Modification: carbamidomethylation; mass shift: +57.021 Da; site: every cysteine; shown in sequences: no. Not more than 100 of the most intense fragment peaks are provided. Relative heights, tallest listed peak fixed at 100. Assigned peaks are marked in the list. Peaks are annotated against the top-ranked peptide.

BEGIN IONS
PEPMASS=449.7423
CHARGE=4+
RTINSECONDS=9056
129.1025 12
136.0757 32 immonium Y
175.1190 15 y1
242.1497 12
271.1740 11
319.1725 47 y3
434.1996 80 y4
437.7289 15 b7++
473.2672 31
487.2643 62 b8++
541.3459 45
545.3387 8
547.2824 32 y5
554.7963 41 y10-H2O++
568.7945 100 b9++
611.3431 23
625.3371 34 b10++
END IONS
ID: RLRDEFGVYLIDSGR
Posterior probability: 50%
Lower-ranked matches: RLRDEFGVYIIDSGR (prob. 50%)
Mass alone cannot separate the I and L versions.
Precursor neutral mass: 1794.940 Da

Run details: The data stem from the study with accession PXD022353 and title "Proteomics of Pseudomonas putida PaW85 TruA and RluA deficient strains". Organism of origin: Pseudomonas putida KT2440. The sample: strain: PaW85 (KT2440 isogenic); material: whole cells; genotype: rluA deletion; medium: M9 glucose + casamino acids; time: mid-log phase. Proteolytic enzyme: trypsin. MS instrument: LTQ Orbitrap XL.